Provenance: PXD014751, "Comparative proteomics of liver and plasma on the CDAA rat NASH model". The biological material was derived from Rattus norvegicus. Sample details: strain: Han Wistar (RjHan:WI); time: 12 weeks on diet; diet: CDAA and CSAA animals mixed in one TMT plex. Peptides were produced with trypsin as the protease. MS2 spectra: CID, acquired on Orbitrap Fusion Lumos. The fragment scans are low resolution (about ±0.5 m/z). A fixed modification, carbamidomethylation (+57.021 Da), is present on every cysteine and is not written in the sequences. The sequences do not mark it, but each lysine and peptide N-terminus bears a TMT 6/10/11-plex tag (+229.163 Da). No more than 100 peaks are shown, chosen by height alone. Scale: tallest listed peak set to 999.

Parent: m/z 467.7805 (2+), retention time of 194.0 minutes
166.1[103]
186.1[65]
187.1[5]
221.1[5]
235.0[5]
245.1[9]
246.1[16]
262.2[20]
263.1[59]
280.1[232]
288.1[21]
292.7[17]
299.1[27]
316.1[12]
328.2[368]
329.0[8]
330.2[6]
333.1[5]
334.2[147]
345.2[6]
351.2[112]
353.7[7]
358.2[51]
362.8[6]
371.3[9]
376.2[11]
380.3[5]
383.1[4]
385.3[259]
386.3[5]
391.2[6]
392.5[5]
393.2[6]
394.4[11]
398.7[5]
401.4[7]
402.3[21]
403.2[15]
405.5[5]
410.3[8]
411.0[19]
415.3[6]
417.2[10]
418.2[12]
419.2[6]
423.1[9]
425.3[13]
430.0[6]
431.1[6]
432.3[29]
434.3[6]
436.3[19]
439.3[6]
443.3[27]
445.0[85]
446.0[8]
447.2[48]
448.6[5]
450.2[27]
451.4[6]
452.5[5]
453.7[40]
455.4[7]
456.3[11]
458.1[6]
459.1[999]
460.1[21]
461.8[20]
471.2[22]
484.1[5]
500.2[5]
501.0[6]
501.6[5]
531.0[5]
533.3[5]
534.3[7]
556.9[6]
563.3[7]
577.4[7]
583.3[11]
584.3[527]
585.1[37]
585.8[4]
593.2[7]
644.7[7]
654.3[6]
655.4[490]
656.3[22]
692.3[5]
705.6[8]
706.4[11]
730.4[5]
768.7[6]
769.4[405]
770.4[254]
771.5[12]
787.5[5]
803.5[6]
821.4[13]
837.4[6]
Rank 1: GALLANF
Posterior probability: 99%
Modified residues: only the fixed ones | Calculated mass: 933.5487 Da | Error: -2.4 ppm | Bonds covered: 5 of 6 | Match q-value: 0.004 | From protein: 4-trimethylaminobutyraldehyde dehydrogenase (Aldh9a1, Q9JLJ3) | Position in protein: 275-281 | Protein's organism: Rattus norvegicus | Precursor neutral mass: 933.546 Da | Specificity: one end was not made by the enzyme
Ions assigned:
166.1 y_1
280.1 y_2
351.2 y_3
358.2 b_2
471.2 b_3
584.3 b_4
655.4 b_5
769.4 b_6
262.2 y_2-H2O
263.1 y_2-NH3
334.2 y_3-NH3
447.2 y_4-NH3
443.3 a_3
459.1 prec-H2O^2
656.3 b_5 13C
770.4 b_6 13C